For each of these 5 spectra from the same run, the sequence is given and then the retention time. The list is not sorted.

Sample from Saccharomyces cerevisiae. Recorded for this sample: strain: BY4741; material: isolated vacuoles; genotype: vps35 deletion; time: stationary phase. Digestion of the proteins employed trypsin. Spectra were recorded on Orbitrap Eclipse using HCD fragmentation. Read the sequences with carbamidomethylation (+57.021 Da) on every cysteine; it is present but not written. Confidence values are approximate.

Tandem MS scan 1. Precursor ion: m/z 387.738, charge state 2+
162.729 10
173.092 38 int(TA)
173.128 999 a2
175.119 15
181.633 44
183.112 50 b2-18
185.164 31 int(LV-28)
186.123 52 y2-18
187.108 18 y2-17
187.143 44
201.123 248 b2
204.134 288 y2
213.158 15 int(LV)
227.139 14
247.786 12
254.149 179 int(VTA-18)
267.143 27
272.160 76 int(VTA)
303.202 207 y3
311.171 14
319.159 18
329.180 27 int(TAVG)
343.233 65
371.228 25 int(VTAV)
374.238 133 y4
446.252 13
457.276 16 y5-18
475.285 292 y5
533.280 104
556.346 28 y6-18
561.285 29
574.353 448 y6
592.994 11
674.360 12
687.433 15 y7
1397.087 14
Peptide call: SLVTAVGK
Estimated confidence: 0.99
RT (min): 16.4

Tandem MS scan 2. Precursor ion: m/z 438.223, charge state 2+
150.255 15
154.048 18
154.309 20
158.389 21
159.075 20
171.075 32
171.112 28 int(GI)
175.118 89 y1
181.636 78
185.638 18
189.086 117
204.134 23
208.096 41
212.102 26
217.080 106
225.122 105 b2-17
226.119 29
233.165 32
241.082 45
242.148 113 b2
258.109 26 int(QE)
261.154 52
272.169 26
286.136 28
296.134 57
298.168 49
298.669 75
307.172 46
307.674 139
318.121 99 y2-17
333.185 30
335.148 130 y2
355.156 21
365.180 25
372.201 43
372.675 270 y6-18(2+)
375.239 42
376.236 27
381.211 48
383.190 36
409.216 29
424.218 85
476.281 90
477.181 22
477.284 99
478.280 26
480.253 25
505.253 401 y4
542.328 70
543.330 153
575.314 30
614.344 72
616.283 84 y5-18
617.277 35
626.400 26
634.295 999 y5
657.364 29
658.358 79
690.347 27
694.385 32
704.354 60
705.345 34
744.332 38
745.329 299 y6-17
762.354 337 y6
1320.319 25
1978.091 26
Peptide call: IQEGICR
Estimated confidence: 0.99
RT (min): 11.5

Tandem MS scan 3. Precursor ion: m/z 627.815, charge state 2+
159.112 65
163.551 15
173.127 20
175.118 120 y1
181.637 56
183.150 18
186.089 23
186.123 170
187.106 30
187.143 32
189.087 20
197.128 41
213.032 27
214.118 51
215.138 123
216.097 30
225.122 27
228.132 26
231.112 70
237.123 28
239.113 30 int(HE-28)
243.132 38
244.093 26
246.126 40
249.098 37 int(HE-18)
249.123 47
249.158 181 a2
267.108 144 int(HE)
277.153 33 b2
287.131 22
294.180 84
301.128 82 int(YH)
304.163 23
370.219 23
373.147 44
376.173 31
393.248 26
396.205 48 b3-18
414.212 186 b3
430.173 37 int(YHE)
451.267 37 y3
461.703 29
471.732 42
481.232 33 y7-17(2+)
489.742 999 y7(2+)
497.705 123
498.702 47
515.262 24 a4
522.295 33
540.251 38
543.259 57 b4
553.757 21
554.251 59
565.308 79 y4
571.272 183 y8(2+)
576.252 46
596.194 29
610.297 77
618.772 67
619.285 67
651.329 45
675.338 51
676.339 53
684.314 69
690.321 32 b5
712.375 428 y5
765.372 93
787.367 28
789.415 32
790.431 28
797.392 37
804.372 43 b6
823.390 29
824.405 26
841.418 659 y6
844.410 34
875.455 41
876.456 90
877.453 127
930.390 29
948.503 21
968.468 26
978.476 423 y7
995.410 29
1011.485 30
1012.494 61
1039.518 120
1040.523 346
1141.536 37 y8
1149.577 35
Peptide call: LYHEFNYIR
Estimated confidence: 0.99
RT (min): 30.1

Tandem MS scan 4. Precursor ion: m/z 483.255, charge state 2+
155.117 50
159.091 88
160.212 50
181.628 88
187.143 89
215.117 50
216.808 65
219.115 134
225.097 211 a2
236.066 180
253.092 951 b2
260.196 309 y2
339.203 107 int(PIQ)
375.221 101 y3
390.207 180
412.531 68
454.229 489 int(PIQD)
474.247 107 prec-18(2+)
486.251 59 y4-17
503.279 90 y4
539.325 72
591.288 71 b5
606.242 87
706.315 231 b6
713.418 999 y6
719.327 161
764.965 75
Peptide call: DHPIQDIK
Estimated confidence: 0.99
RT (min): 10.9

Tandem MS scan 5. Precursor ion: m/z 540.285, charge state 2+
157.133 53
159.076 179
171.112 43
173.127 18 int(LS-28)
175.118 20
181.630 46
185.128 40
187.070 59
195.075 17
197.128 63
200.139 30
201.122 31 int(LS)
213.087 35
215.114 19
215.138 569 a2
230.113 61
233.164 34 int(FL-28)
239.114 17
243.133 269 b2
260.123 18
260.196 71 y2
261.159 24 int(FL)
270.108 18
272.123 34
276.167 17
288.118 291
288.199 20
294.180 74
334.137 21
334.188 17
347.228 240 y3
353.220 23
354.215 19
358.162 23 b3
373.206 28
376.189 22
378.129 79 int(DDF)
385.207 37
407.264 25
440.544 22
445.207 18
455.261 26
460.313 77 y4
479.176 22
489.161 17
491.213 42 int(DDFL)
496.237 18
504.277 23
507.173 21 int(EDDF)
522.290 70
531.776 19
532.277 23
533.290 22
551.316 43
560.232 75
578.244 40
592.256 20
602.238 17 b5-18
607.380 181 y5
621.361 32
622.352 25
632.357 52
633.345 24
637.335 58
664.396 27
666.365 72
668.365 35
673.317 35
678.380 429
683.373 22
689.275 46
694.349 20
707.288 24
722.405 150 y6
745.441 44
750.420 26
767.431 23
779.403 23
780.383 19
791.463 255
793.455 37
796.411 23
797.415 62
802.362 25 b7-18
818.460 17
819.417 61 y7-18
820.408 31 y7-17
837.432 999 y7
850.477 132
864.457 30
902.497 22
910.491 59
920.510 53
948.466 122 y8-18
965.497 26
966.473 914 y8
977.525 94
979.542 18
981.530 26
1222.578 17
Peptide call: IEDDFLSLK
Estimated confidence: 0.99
Probable co-eluting peptide: TGEIGVDLFK (2+), giving 159.076 = b2, 288.118 = b3, 294.180 = y2, 407.264 = y3, 522.290 = y4, 621.361 = y5, 678.380 = y6, 791.463 = y7, 920.510 = y8, 977.525 = y9
RT (min): 44.7